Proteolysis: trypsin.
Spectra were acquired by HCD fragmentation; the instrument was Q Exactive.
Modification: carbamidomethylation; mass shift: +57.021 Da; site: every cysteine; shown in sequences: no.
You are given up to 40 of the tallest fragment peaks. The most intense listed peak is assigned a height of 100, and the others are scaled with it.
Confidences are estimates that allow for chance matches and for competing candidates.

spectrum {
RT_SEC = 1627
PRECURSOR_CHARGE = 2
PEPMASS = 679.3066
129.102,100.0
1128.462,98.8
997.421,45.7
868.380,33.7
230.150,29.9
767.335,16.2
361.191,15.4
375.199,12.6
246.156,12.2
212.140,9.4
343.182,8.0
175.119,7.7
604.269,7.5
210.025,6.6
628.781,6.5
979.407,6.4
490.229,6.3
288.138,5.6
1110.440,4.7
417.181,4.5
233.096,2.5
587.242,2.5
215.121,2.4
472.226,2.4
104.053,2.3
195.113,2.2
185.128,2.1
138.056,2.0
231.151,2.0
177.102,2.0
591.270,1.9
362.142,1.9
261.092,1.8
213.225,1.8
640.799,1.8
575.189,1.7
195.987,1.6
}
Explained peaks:
Imm-M	104.053
y1	175.119
b2-18	212.140
b2	230.150
b2 isotope	231.151
internal ME-28	233.096
y2	246.156
internal ME	261.092
b3-18	343.182
b3	361.191
y3	375.199
b4-18	472.226
b4	490.229
y5-17	587.242
y5	604.269
y10^2+	628.781
y6	767.335
b7	868.380
y8-18	979.407
y8	997.421
y9-18	1110.440
y9	1128.462
Top hit: TKMETYNDEAR (very strong, 99%)
Mods: none
Calculated monoisotopic mass: 1356.5980 Da
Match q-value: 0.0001
Neutral mass: 1356.599 Da